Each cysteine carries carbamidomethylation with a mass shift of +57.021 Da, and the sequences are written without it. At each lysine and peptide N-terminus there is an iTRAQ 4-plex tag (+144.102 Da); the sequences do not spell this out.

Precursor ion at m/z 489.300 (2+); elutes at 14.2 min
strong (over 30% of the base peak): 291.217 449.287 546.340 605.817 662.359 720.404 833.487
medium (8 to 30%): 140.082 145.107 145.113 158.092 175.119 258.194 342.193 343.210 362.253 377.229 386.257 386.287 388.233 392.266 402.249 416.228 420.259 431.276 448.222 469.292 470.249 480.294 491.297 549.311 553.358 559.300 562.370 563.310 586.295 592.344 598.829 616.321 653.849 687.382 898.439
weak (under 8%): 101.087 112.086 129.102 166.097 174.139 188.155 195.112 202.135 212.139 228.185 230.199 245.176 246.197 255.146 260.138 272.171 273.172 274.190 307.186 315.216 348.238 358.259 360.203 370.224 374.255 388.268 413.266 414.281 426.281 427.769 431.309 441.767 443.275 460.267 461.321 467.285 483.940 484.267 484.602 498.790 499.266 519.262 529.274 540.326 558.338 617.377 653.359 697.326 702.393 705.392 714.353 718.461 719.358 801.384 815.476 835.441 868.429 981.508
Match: LGATAEK
Certainty: confident, 99%
PTMs: only the fixed ones
Formula: C37[13C]6H76N10[15N]2O13
Theoretical neutral mass: 976.5797 Da
Cleavages seen: 6 of 6
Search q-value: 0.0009
Protein: Vinculin (VCL, P18206)
Position in protein: 640-646
Precursor neutral mass: 976.585 Da
Order not fixed by the main ion series: none
What each peak is: 291.217 y1; 720.404 y6; 491.297 y3; 592.344 y4; 402.249 y2-H2O; 420.259 y2; 386.257 b3; 469.292 b4-H2O; 480.294 precursor-H2O++; 687.382 b6; 258.194 b1; 358.259 a3; 230.199 a1; 315.216 b2; 558.338 b5; 274.190 y1-NH3; 702.393 y6-H2O; 540.326 b5-H2O

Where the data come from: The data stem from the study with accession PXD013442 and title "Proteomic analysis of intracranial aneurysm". Derived from Homo sapiens. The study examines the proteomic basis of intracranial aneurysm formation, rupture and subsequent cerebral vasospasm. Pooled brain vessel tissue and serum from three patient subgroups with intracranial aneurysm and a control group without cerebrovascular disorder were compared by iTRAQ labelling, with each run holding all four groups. Conditions of this sample: material: brain vessel tissue; groups in itraq mix: control and three intracranial aneurysm subgroups (pooled). Digestion: trypsin. Mass spectrometer: LTQ Orbitrap. Fragmentation method: HCD.